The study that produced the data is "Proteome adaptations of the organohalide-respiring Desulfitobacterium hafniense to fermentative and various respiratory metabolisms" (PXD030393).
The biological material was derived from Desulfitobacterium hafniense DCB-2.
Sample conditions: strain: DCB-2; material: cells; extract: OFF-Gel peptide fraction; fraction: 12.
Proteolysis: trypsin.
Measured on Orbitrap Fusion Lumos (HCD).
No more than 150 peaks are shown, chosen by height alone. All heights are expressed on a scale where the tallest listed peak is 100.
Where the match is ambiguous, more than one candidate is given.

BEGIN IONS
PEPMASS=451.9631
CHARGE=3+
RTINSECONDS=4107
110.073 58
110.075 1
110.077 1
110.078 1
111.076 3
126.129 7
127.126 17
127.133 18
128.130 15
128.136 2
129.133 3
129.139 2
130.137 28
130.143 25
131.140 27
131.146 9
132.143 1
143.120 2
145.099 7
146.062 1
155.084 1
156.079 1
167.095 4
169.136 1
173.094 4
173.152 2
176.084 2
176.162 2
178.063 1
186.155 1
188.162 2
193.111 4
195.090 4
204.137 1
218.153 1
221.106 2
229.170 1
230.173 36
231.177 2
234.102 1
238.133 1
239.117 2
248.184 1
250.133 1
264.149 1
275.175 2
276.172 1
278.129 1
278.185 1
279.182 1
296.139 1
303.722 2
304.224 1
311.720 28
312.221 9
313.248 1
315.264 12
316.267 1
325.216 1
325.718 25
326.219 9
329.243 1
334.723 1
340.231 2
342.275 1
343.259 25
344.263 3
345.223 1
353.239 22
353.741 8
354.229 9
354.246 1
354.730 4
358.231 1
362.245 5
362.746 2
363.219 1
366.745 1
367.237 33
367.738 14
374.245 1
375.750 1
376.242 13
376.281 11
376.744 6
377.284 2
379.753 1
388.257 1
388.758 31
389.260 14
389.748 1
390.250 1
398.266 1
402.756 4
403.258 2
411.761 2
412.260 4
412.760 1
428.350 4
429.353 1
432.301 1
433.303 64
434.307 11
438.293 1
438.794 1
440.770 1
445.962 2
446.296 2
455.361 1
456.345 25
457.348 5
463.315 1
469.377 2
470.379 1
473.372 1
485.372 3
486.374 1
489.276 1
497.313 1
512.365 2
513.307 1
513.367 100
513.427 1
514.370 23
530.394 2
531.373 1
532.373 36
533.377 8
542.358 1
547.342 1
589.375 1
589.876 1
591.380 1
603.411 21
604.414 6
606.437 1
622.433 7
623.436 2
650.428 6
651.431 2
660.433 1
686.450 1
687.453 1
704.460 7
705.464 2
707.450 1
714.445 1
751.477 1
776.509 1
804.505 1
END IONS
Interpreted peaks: 110.073 = imm(H) | 126.129 = reporter | 127.126 = reporter | 127.133 = reporter | 128.130 = reporter | 128.136 = reporter | 129.133 = reporter | 129.139 = reporter | 130.137 = reporter | 130.143 = reporter | 131.140 = reporter | 131.146 = reporter | 132.143 = reporter+i | 145.099 = internal-TA-CO | 155.084 = internal-TA-H2O | 167.095 = internal-GH-CO | 173.094 = internal-TA | 195.090 = internal-GH | 221.106 = internal-HT-H2O | 230.173 = cleaved tag | 231.177 = cleaved tag+i | 239.117 = internal-HT | 278.129 = internal-GHT-H2O | 296.139 = internal-GHT | 315.264 = a1 | 316.267 = a1+i | 325.718 = b4^2 | 326.219 = b4^2+i | 343.259 = b1 | 344.263 = b1+i | 367.237 = b5-H2O^2 | 367.738 = b5-H2O^2+i | 376.242 = b5^2 | 376.281 = y1 | 376.744 = b5^2+i | 377.284 = y1+i | 402.756 = b6-H2O^2 | 403.258 = b6-H2O^2+i | 411.761 = b6^2 | 412.260 = y6-H2O^2 | 412.760 = y6-H2O^2+i | 428.350 = a2 | 429.353 = a2+i | 433.303 = y2 | 434.307 = y2+i | 440.770 = y7-H2O^2 | 445.962 = precursor-H2O^3 | 446.296 = precursor-H2O^3+i | 456.345 = b2 | 457.348 = b2+i | 485.372 = a3 | 486.374 = a3+i | 497.313 = y8-H2O^2 | 513.367 = b3 | 514.370 = b3+i | 532.373 = y3 | 533.377 = y3+i | 603.411 = y4 | 604.414 = y4+i | 622.433 = a4 | 623.436 = a4+i | 650.428 = b4 | 651.431 = b4+i | 686.450 = y5-H2O | 687.453 = y5-H2O+i | 704.460 = y5 | 705.464 = y5+i | 751.477 = b5 | 804.505 = b6-H2O
Proposed peptide: (tmt)-LLGHTAVGK(tmt), confident
Modified residues: a TMT 6/10/11-plex tag on the N-terminus and a TMT 6/10/11-plex tag on K9; Mass error: +9.5 ppm; Intensity explained: 79%; Bonds covered: 8 of 8; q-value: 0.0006; Source protein: Electron transfer flavoprotein alpha/beta-subunit (Dhaf_2861, B8FXG5); Location: 95-103; Protein's organism: Desulfitobacterium hafniense; Peptide ends: one end was not made by the enzyme